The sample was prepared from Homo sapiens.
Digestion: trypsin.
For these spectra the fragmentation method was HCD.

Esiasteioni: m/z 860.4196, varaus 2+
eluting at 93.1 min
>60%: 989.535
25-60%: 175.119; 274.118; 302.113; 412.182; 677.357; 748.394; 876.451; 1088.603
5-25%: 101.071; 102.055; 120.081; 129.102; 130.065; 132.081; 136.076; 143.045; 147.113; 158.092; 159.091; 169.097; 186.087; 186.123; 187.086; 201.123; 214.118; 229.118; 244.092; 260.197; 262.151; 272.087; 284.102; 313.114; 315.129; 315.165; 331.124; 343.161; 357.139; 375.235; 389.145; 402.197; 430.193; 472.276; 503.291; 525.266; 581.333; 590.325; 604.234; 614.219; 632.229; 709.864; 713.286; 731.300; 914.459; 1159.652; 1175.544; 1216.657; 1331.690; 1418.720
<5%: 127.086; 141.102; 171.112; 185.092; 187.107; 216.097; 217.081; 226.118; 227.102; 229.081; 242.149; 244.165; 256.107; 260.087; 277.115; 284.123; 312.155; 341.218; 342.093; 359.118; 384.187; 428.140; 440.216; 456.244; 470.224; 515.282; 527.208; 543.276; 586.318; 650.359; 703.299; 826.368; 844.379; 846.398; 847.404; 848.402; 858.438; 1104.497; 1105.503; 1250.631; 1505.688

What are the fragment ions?
175.119 = y1 +R | 262.151 = y2 +S | 375.235 = y3 +L | 503.291 = y4 +Q | 590.325 = y5 +S | 677.357 = y6 +S | 748.394 = y7 +A | 876.451 = y8 +Q | 989.535 = y9 +L | 1088.603 = y10 +V | 1216.657 = y12 +GA | 1331.690 = y13 +N[Deamidated] | 1418.720 = y14 +S | 709.864 = y14++ | 302.113 = b2 +DW | 389.145 = b3 +S | 632.229 = b6 +N[Deamidated]GA | 731.300 = b7 +V | 844.379 = b8 +L | 158.092 = y1-NH3 | 858.438 = y8-H2O | 284.102 = b2-H2O | 614.219 = b6-H2O | 713.286 = b7-H2O | 826.368 = b8-H2O | 274.118 = a2 | 604.234 = a6 | 703.299 = a7 | 171.112 = int(AV) | 201.123 = int(LS) | 216.097 = int(SQ) | 242.149 = int(LQ) | 244.092 = int(N[Deamidated]GA) | 260.087 = int(SN[Deamidated]G) | 331.124 = int(SN[Deamidated]GA) | 341.218 = int(VLQ) | 101.071 = immonium Q | 159.091 = immonium W

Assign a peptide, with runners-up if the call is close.
DWSN[Deamidated]GAVLQASSQLSR (firm, 99%)
Likely co-fragmented peptide: NVESIAEQMENPDLK/2 at m/z 858.91, with 147.113 = y1 | 214.118 = b2 | 260.197 = y2 | 343.161 = b3 | 430.193 = b4 | 472.276 = y4 | 543.276 = b5 | 586.318 = y5 | 846.398 = y7